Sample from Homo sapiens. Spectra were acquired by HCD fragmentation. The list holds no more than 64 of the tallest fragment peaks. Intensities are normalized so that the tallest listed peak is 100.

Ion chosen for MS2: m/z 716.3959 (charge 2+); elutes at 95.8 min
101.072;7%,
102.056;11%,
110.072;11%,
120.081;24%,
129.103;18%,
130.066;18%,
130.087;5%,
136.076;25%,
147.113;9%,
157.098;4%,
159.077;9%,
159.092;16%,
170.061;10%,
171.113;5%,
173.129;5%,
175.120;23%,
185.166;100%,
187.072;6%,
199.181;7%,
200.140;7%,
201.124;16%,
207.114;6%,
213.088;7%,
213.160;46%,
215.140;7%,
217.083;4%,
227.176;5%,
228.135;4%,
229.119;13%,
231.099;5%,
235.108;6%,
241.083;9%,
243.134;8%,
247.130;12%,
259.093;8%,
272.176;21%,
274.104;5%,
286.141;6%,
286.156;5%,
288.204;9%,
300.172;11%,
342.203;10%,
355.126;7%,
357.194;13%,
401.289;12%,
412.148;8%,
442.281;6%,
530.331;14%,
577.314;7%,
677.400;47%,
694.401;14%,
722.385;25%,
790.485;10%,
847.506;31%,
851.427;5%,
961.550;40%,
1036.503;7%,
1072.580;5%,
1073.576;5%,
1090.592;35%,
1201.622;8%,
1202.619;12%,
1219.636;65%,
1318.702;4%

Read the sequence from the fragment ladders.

Precursor (2+) at m/z 716.3959: neutral mass 1430.777 Da.

The y-ion series, read from the C-terminus, with a start of 19.018 (water plus a proton):
y1 175.120: +156.102 = R
y2 288.204: +113.084 = L/I
y3 401.289: +113.085 = L/I
y4 530.331: +129.042 = E
y5 677.400: +147.069 = F
y6 790.485: +113.085 = L/I
y7 847.506: +57.021 = G
y8 961.550: +114.044 = N
y9 1090.592: +129.042 = E
y10 1219.636: +129.044 = E
y11 1318.702: +99.066 = V
The gap from the last y ion to the whole peptide (MH+) is 113.08, which corresponds to L/I

Starting from a proton (1.007), the b series reads from the N-terminus:
b2 213.160: +212.153 = perhaps L/I + V (order unknown)
b3 342.203: +129.043 = E

The sequence assigned to this spectrum is LVEENGIFELLR, and its computed mass is 1430.777 Da. The masses do not tell L from I, so that choice is not read from the ladders.

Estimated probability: 99%
Peak assignments: 102.056 immonium E, 120.081 immonium F, 171.113 int GI, 175.120 y(1), 185.166 a(2), 199.181 int LL-CO, 201.124 int VE-CO, 213.160 b(2), 215.140 int EL-CO, 227.176 int LL, 229.119 int VE, 231.099 int EE-CO, 241.083 int EE-H2O, 243.134 int EL, 259.093 int EE, 288.204 y(2), 342.203 b(3), 401.289 y(3), 530.331 y(4), 677.400 y(5), 790.485 y(6), 847.506 y(7), 961.550 y(8), 1072.580 y(9)-H2O, 1073.576 y(9)-NH3, 1090.592 y(9), 1201.622 y(10)-H2O, 1202.619 y(10)-NH3, 1219.636 y(10), 1318.702 y(11)